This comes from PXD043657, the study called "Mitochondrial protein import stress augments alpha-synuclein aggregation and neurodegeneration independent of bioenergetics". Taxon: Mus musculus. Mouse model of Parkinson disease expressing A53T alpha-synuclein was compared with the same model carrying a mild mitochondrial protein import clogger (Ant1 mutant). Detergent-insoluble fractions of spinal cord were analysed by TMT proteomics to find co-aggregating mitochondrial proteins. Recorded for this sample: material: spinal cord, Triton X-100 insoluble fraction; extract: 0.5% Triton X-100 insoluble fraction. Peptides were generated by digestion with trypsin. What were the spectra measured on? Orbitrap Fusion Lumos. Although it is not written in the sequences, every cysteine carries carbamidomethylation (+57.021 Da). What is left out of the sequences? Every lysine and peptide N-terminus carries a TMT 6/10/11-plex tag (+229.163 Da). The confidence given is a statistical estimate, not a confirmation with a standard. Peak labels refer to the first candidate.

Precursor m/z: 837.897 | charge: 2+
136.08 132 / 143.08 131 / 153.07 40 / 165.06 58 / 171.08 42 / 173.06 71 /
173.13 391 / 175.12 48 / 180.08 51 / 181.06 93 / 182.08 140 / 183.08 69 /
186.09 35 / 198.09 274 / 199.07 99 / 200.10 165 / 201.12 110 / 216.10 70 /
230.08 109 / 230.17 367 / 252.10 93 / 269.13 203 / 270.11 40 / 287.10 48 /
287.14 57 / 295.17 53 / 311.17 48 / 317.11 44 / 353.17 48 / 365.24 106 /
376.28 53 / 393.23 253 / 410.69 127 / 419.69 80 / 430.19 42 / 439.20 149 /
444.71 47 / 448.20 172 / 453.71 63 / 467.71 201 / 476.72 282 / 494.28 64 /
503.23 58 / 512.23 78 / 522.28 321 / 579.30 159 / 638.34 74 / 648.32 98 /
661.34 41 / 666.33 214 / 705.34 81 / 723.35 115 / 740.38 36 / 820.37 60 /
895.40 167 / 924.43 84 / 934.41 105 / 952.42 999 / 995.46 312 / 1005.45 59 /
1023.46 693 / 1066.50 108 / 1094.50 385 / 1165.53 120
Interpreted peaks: 952.42: b8; 1023.46: b9; 173.13: int SL-CO; 1094.50: b10; 230.17: cleaved tag; 522.28: b2; 995.46: a9; 198.09: int QS-H2O; 393.23: b1; 666.33: b4; 269.13: int AQS-H2O; 895.40: b7; 200.10: int AQ; 579.30: b3; 182.08: y1; 136.08: imm(Y); 143.08: int AA; 1165.53: b11; 723.35: b5; 201.12: int SL; 230.08: int GDG; 1066.50: a10; 365.24: a1; 934.41: b8-H2O; 648.32: b4-H2O; 924.43: a8; 705.34: b5-H2O; 638.34: a4; 173.06: int GD; 216.10: int QS; 494.28: a2; 820.37: b6-H2O; 1005.45: b9-H2O; 287.14: int AQS; 295.17: y2; 287.10: int GDGG; 317.11: int GSGD; 186.09: int GGA
Interpretation: YEGSGDGGAAAQSLY - very high
Chemical formula: C69[13C]4H108N17[15N]O27 | Monoisotopic mass: 1673.7736 Da | Source protein: Fructose-bisphosphate aldolase C (Aldoc, P05063) | Protein positions: 343-357 | Protein's organism: Mus musculus | Measured neutral mass: 1673.779 Da | Cleavage: one end was not made by the enzyme | Residues the ladder does not order: D6-G7, Q12-S13